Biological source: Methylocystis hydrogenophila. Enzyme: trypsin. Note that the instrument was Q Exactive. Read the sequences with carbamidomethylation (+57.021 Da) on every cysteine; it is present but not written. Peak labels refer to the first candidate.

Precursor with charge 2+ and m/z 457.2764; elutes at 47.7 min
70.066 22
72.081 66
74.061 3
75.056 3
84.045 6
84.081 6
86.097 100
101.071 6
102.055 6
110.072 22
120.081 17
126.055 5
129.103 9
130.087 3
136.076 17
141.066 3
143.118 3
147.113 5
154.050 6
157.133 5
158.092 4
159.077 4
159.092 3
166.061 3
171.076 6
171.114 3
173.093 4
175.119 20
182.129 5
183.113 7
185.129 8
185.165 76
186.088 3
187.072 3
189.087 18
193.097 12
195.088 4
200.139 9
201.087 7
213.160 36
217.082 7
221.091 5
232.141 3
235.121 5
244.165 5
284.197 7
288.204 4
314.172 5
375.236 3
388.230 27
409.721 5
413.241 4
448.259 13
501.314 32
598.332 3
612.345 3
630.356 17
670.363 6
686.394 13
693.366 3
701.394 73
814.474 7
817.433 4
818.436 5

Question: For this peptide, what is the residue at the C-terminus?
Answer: R, arginine.

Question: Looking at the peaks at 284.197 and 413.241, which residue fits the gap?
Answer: The interval measures 129.044 and matches glutamate (E), residue mass 129.043.

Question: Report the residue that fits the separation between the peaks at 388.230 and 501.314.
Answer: A gap of 113.084 fits leucine or isoleucine (L/I), residue mass 113.084.

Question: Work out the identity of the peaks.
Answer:
| m/z | ion |
|---|---|
| 175.119 | y1+ +R |
| 232.141 | y2+ +G |
| 388.230 | y4+ +GV |
| 501.314 | y5+ +I |
| 630.356 | y6+ +E |
| 701.394 | y7+ +A |
| 814.474 | y8+ +L |
| 213.160 | b2+ +VL |
| 284.197 | b3+ +A |
| 413.241 | b4+ +E |
| 158.092 | y1-NH3+ |
| 612.345 | y6-H2O+ |
| 185.165 | a2+ |
| 143.118 | internal IG-CO |
| 157.133 | internal LA-CO |
| 171.114 | internal IG |
| 173.093 | internal AE-CO |
| 185.129 | internal LA |
| 201.087 | internal AE |
| 314.172 | internal LAE |
| 72.081 | imm(V) |
| 84.045 | imm(E-H2O) |
| 86.097 | imm(L/I) |
| 102.055 | imm(E) |

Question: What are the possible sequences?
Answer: VLAEIGVGR (almost certain)

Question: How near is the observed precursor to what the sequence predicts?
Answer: Theoretical m/z 457.2769; mass error -1.1 ppm.